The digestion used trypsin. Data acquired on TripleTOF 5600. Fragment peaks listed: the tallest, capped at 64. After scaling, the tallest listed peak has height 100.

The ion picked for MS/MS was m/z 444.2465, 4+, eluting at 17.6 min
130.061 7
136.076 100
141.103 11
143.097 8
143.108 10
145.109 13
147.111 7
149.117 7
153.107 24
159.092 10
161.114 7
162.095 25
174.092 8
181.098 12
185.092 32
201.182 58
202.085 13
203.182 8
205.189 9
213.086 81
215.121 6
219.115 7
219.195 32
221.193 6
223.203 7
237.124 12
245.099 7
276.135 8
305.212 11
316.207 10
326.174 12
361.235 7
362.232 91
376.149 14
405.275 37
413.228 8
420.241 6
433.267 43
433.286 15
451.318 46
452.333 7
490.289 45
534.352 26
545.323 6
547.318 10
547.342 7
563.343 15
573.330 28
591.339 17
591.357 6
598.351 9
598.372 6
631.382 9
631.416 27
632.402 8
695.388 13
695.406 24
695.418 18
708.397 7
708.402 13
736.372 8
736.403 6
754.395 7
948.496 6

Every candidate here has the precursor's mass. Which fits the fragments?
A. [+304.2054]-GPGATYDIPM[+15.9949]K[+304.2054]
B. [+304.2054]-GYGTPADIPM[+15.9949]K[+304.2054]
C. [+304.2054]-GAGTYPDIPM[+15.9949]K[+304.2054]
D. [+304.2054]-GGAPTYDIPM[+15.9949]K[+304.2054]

Select C ([+304.2054]-GAGTYPDIPM[+15.9949]K[+304.2054]). Tally of matched b and y ions: 4 for A, 4 for B, 8 for C and 5 for D.

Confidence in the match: secure, 99%
Assigned peaks:
  136.076 Imm-Y
  305.212 cleaved tag
  326.174 int. PDI
  362.232 b1+
  376.149 int. YPD
  405.275 a2+
  433.267 b2+
  451.318 y1+
  490.289 b3+
  534.352 y2-CH4SO+
  563.343 a4+
  573.330 b4-H2O+
  591.339 b4+
  598.351 y2+
  695.406 y3+
  754.395 b5+